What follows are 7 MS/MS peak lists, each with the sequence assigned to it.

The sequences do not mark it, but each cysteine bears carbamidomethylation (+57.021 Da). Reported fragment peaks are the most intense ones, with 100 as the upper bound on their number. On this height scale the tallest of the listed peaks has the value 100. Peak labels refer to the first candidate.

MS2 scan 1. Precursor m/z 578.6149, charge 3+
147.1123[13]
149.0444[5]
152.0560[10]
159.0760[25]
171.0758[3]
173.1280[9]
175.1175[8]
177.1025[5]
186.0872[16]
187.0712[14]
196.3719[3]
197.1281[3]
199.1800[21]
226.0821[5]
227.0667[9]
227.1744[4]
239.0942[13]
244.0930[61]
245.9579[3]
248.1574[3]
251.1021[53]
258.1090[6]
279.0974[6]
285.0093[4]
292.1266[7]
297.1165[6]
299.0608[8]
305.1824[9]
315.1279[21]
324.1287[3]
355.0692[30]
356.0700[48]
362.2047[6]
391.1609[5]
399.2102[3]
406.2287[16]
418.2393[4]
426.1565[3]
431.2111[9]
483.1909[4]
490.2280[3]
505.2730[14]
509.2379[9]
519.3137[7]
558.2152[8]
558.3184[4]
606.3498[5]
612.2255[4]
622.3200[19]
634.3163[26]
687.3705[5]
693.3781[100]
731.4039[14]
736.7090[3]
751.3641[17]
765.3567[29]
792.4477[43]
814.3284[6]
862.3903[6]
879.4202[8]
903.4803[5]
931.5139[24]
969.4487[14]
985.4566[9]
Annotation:
| m/z | ion |
|---|---|
| 147.1123 | y1 |
| 305.1824 | y3 |
| 406.2287 | y4 |
| 519.3137 | y5 |
| 606.3498 | y6 |
| 693.3781 | y7 |
| 792.4477 | y8 |
| 244.0930 | b2 |
| 315.1279 | b3 |
| 558.2152 | b5 |
| 814.3284 | b8 |
| 903.4803 | y9-NH3 |
| 226.0821 | b2-H2O |
| 227.0667 | b2-NH3 |
| 297.1165 | b3-H2O |
| 612.2255 | b6-NH3 |
Best match: DQANEANAQVSSLTSAK - 0.99
Elemental formula: C69H116N22O30; Backbone bonds with an ion: 11 of 16; Precursor neutral mass: 1732.823 Da

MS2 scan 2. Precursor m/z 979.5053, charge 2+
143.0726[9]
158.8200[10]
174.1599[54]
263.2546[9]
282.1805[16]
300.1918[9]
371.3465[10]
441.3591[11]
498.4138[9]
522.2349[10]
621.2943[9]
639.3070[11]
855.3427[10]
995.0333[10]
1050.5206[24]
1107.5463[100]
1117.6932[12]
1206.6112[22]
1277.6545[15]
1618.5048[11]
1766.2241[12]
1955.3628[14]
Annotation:
| m/z | ion |
|---|---|
| 1050.5206 | y10 |
| 1107.5463 | y11 |
| 1206.6112 | y12 |
| 1277.6545 | y13 |
| 300.1918 | b3 |
| 282.1805 | b3-H2O |
Best match: VISYFAAVGAAQQETFGAK - 0.90
Elemental formula: C90H136N22O27; Backbone bonds with an ion: 5 of 18; Precursor neutral mass: 1956.996 Da

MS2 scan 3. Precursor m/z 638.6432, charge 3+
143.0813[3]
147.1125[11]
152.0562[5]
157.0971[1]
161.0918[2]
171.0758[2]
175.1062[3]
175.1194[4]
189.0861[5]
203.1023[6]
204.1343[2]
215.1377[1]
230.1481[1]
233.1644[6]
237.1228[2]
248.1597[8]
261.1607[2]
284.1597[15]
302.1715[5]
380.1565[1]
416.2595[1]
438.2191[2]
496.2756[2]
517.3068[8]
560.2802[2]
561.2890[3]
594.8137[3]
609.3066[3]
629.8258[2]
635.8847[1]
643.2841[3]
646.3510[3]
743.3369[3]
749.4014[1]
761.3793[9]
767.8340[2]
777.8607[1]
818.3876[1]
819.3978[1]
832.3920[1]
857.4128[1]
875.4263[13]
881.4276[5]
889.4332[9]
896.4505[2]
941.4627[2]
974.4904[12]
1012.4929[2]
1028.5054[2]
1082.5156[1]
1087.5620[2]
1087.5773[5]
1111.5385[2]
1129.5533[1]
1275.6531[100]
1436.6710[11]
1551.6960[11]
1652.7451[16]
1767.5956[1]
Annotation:
| m/z | ion |
|---|---|
| 175.1194 | y1 |
| 416.2595 | y3 |
| 517.3068 | y4 |
| 646.3510 | y5 |
| 761.3793 | y6 |
| 889.4332 | y8 |
| 743.3369 | y13++ |
| 203.1023 | b2 |
| 896.4505 | b8 |
| 1082.5156 | b10 |
| 749.4014 | b7-H2O |
| 175.1062 | a2 |
Best match: TTLIHSNEEGADETIQR - 0.99
Elemental formula: C78H128N24O32; Backbone bonds with an ion: 10 of 16; Precursor neutral mass: 1912.908 Da

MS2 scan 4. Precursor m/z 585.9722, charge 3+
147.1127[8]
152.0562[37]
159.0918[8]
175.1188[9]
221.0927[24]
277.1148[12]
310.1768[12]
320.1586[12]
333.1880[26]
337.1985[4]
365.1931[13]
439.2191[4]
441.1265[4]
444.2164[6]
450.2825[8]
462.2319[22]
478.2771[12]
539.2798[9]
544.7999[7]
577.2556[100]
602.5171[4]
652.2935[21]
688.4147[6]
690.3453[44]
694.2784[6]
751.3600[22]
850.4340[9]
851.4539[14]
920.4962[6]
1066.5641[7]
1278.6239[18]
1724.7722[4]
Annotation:
| m/z | ion |
|---|---|
| 175.1188 | y1 |
| 333.1880 | y3 |
| 462.2319 | y4 |
| 577.2556 | y5 |
| 690.3453 | y6 |
| 1278.6239 | y11 |
| 478.2771 | b5 |
| 688.4147 | b7 |
| 1066.5641 | b10 |
| 444.2164 | y4-H2O |
| 920.4962 | b9-H2O |
| 450.2825 | a5 |
| 365.1931 | internal GGLH |
Best match: IGGLHPLYSQIDETGR - 0.90
Elemental formula: C77H122N22O25; Backbone bonds with an ion: 7 of 15; Precursor neutral mass: 1754.895 Da

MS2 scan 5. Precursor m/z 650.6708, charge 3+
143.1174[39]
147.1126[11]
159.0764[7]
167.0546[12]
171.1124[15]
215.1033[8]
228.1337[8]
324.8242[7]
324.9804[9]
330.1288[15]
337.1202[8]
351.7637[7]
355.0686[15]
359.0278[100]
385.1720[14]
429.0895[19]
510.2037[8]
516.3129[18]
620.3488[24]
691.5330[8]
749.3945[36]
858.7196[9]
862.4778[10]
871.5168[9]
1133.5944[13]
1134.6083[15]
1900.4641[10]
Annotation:
| m/z | ion |
|---|---|
| 147.1126 | y1 |
| 620.3488 | y5 |
| 749.3945 | y6 |
| 862.4778 | y7 |
| 1133.5944 | y10 |
| 171.1124 | b2 |
| 143.1174 | a2 |
| 385.1720 | internal PTAD |
Best match: AVPTADYVAAEIEYGRPK - 0.90
Elemental formula: C88H136N22O28; Backbone bonds with an ion: 6 of 17; Precursor neutral mass: 1948.991 Da

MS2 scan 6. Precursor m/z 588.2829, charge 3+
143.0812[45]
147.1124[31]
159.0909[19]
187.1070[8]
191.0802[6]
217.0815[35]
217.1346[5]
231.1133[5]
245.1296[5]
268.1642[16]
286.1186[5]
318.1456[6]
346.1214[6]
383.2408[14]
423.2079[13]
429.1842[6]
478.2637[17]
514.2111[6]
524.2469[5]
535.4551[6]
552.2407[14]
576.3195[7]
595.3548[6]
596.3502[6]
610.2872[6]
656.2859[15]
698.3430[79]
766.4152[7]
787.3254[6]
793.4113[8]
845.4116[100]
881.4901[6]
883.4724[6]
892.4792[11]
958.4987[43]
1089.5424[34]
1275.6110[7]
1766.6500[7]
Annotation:
| m/z | ion |
|---|---|
| 147.1124 | y1 |
| 383.2408 | y3 |
| 698.3430 | y6 |
| 845.4116 | y7 |
| 423.2079 | y7++ |
| 958.4987 | y8 |
| 1089.5424 | y9 |
| 143.0812 | b2 |
| 656.2859 | b7-H2O |
| 787.3254 | b8-H2O |
| 187.1070 | internal SV |
| 217.0815 | internal TD |
| 217.1346 | internal ML-CO |
| 231.1133 | internal VM |
| 245.1296 | internal ML |
| 318.1456 | internal SVM |
| 346.1214 | internal TDE |
Best match: AATDESVMLFGEEHVK - 0.90
Elemental formula: C76H119N19O27S; Backbone bonds with an ion: 7 of 15; Precursor neutral mass: 1761.827 Da

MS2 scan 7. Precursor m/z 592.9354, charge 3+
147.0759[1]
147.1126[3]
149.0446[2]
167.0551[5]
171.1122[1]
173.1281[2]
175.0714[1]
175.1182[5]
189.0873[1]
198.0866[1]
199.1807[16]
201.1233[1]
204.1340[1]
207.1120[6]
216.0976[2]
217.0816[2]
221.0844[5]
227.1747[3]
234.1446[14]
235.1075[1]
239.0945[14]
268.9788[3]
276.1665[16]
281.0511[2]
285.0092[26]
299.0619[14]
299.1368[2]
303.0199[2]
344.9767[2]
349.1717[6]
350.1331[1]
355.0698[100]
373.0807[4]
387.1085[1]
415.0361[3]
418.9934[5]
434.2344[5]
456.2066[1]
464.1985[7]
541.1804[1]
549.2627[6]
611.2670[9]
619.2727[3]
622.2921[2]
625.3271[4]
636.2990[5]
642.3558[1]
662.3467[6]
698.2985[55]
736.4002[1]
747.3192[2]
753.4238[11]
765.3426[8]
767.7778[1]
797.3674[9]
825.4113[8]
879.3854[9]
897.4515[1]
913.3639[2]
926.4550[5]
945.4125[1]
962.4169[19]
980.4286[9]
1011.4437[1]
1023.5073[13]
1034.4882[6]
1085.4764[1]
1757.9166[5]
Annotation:
| m/z | ion |
|---|---|
| 147.1126 | y1 |
| 234.1446 | y2 |
| 349.1717 | y3 |
| 464.1985 | y4 |
| 611.2670 | y5 |
| 698.2985 | y6 |
| 797.3674 | y7 |
| 636.2990 | b5 |
| 765.3426 | b6 |
| 879.3854 | b7 |
| 980.4286 | b8 |
| 456.2066 | b4-NH3 |
| 619.2727 | b5-NH3 |
| 962.4169 | b8-H2O |
| 350.1331 | internal SFD |
Best match: KTENYENTVSFDDSK - 0.99
Elemental formula: C75H113N19O31; Backbone bonds with an ion: 10 of 14; Precursor neutral mass: 1775.784 Da

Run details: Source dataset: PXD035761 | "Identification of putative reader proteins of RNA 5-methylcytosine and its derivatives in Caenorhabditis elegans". The material is from Caenorhabditis elegans. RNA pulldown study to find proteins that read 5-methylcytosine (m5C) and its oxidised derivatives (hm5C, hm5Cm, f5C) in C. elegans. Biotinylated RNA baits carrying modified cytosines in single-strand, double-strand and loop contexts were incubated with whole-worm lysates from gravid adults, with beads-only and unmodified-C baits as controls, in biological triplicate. The protein sample was treated with trypsin for digestion. Instrument = Q Exactive. Note that fragments of known charge are reported as if singly charged.